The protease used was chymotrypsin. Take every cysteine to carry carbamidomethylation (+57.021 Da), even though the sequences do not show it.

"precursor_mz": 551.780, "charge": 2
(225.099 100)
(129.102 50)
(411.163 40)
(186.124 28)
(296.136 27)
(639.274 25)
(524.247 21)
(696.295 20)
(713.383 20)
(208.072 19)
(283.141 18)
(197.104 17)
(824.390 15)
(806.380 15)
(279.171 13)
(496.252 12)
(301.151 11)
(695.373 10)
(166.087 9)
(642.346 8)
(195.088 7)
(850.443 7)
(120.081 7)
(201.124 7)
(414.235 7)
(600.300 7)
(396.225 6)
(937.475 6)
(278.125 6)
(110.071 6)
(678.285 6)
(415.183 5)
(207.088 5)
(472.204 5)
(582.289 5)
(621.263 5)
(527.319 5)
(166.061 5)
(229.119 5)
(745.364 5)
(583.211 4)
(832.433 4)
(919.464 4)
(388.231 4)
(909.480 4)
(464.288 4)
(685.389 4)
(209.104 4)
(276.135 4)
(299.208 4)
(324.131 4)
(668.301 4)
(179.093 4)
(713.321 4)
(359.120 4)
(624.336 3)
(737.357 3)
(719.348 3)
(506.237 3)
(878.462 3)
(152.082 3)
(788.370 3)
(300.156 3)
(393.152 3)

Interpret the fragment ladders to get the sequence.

The precursor has m/z 551.780 and charge 2+, which gives a neutral mass of 1101.545 Da.

With water plus a proton (19.018) as the starting point, the y ladder from the C-terminus reads:
y1 166.087: +147.069 = F
y2 279.171: +113.084 = L/I
y4 464.288: +185.117 = tentatively G + K, order unknown
y? 878.462: +414.174 = residues left unassigned
The whole peptide (MH+) lies 224.09 above the last y ion, matching tentatively H + S, order unknown

From the N-terminus, the b series, with one proton (1.007) as its origin:
b2 225.099: +224.092 = tentatively H + S, order unknown
b3 296.136: +71.037 = A
b4 411.163: +115.027 = D
b5 524.247: +113.084 = L/I
b6 639.274: +115.027 = D
b7 696.295: +57.021 = G
b8 824.390: +128.095 = K
b9 937.475: +113.085 = L/I
From the final b ion to the whole peptide (MH+ minus water): 147.07 = F

Together the steps give <gap 224.092>ADLDGKLF, with each open stretch written as its mass. Mass does not tell L from I, so L stands for either.

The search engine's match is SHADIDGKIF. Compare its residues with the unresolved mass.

SH accounts for the 224.092 gap (calc. 224.091).
Its calculated mass is 1101.545 Da, and the precursor gives 1101.545.

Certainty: 0.99
Matched peaks: 166.09 [y1+], 279.17 [y2+], 464.29 [y4+], 878.46 [y8+], 225.10 [b2+], 296.14 [b3+], 411.16 [b4+], 524.25 [b5+], 639.27 [b6+], 696.30 [b7+], 824.39 [b8+], 937.48 [b9+], 207.09 [b2-H2O+], 278.13 [b3-H2O+], 393.15 [b4-H2O+], 506.24 [b5-H2O+], 621.26 [b6-H2O+], 678.29 [b7-H2O+], 806.38 [b8-H2O+], 919.46 [b9-H2O+], 197.10 [a2+], 496.25 [a5+], 668.30 [a7+], 909.48 [a9+], 186.12 [internal GK], 201.12 [internal DI-CO], 209.10 [internal HA], 229.12 [internal DI], 299.21 [internal GKI], 300.16 [internal ADI], 301.15 [internal DGK], 324.13 [internal HAD], 414.24 [internal IDGK], 415.18 [internal ADID], 110.07 [imm H], 120.08 [imm F]